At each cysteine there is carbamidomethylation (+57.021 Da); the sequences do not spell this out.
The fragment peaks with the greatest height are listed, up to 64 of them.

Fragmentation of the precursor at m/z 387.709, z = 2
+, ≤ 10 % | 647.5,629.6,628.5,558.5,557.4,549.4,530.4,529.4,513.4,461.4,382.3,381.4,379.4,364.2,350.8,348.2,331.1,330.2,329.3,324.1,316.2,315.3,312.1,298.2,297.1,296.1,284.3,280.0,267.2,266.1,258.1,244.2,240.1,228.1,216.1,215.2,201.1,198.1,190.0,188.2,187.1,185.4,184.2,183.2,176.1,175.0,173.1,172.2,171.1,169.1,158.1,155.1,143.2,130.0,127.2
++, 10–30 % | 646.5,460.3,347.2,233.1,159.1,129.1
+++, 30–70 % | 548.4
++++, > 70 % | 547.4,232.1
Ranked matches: {"GAVSLDGR": "secure"}
Modified residues: none | Calculated mass: 773.4032 Da | Intensity explained: 71% | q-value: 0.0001 | Protein match: CoA ester lyase (mclA, P71503) | Taxon: Methylorubrum extorquens | Observed mass: 773.403 Da | Residues whose order the peaks leave open: G1-A2
Peak labels:
* 129.1 = b2
* 158.1 = y1-NH3
* 175.0 = y1
* 215.2 = y2-NH3
* 228.1 = b3
* 232.1 = y2
* 315.3 = b4
* 330.2 = y3-NH3
* 347.2 = y3
* 460.3 = y4
* 461.4 = y4 M+1
* 529.4 = y5-H2O
* 547.4 = y5
* 548.4 = y5 M+1
* 646.5 = y6

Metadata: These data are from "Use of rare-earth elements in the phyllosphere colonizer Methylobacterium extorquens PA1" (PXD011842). The sample comes from Methylorubrum extorquens PA1. Sample conditions: strain: PA1; material: bacterial cells. The proteins were cleaved with trypsin. MS instrument: Orbitrap Fusion | fragmentation: HCD. Fragment masses are of low resolution, good to about 0.5 m/z.